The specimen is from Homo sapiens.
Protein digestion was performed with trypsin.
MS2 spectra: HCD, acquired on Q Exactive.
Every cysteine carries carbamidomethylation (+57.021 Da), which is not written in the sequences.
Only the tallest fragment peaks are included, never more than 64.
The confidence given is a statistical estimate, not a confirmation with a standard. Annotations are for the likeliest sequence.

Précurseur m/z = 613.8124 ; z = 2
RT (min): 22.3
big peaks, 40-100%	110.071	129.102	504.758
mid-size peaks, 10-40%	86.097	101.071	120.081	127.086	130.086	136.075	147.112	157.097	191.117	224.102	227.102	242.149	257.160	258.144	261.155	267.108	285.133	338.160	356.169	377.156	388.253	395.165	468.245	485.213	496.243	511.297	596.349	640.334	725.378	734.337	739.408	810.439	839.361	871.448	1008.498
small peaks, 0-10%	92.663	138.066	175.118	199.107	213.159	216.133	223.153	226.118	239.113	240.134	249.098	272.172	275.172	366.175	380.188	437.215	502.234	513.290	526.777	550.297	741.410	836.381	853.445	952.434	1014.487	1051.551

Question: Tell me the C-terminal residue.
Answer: K, that is, lysine.

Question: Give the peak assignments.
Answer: y1 +K (147.112), y2 +Q (275.172), y3 +L (388.253), y7 (871.448), y8 +H (1008.498), y8 2+ (504.758), b3 +AFH (356.169), b4 +E (485.213), b7 +QPE (839.361), b8 +L (952.434), y1-H2O (129.102), y1-NH3 (130.086), y2-H2O (257.160), y2-NH3 (258.144), y5-H2O (596.349), y6-NH3 (725.378), y7-H2O (853.445), y8-NH3 2+ (496.243), b3-H2O (338.160), a2 (191.117), internal-PE-CO (199.107), internal-QP (226.118), internal-PE (227.102), internal-HE-CO (239.113), internal-LQ (242.149), internal-HE-H2O (249.098), internal-HE (267.108), internal-FH (285.133), internal-HEQ-H2O (377.156), internal-HEQ (395.165), internal-QPEL (468.245), imm(L/I) (86.097), imm(Q) (101.071), imm(H) (110.071), imm(F) (120.081)

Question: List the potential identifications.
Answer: AFHEQPELQK
Confidence: secure, 99%